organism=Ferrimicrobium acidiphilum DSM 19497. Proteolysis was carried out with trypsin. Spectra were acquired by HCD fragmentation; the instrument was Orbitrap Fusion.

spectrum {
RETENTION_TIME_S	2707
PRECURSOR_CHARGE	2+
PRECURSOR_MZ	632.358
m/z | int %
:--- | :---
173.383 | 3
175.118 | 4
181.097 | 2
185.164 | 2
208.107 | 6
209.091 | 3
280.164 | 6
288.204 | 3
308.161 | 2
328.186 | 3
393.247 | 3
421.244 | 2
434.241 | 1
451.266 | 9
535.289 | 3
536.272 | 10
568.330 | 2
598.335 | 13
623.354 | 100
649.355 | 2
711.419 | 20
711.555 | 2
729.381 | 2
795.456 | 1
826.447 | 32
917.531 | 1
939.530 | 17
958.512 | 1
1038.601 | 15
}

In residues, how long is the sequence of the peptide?
Its length is 10 residues.

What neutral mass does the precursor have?
Multiplying (m/z − 1.00728) by 2 gives a neutral mass of 1262.701 Da.

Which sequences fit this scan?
{"QPVLDLFYLR": "99%"}

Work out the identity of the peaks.
623.35 precursor-18^2
826.45 y6
711.42 y5
939.53 y7
1038.60 y8
598.34 y4
536.27 b5-17
451.27 y3
208.11 b2-18
175.12 y1
328.19 int VLD
535.29 b5-18
209.09 b2-17
288.20 y2
568.33 y9^2
421.24 b4-17
649.36 b6-17
308.16 b3-17
958.51 b8-18
434.24 y3-17

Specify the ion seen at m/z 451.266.
Peak at m/z 451.266, assigned y3: the last 3 residues (YLR), charge 1+.

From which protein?
Glucose-6-phosphate 1-dehydrogenase (zwf2, A0A0D8FTF9), residues 184 to 193.